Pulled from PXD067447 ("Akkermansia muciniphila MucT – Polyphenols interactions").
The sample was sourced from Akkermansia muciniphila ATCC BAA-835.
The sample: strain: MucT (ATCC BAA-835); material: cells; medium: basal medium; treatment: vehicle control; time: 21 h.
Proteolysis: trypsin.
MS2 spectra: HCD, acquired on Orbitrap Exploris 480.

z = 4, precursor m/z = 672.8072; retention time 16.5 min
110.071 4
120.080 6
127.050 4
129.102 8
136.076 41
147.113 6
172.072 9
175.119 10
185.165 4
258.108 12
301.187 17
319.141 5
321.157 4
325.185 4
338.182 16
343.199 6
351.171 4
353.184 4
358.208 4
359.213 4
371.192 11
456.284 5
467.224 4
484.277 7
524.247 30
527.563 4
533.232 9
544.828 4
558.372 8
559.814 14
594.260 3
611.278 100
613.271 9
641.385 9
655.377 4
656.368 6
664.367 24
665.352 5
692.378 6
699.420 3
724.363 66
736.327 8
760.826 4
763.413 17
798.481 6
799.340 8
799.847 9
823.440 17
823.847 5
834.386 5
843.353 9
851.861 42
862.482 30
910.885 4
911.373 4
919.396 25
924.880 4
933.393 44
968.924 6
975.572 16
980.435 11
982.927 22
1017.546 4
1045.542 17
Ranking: {"GNFASTHQHPHEQC[Propionamide]GYVISGEYR": "70%"}
Precursor neutral mass: 2687.200 Da
Annotation:
611.278,y5
724.363,y6
933.393,b16 2+
851.861,b15 2+
136.076,immonium Y
524.247,y4
982.927,b17 2+
338.182,y2
258.108,int(EQ)
980.435,b9
175.119,y1
172.072,b2
843.353,b15-NH3 2+
736.327,b13 2+
120.080,immonium F
319.141,b3
924.880,b16-NH3 2+
110.071,immonium H
321.157,y2-NH3
467.224,y3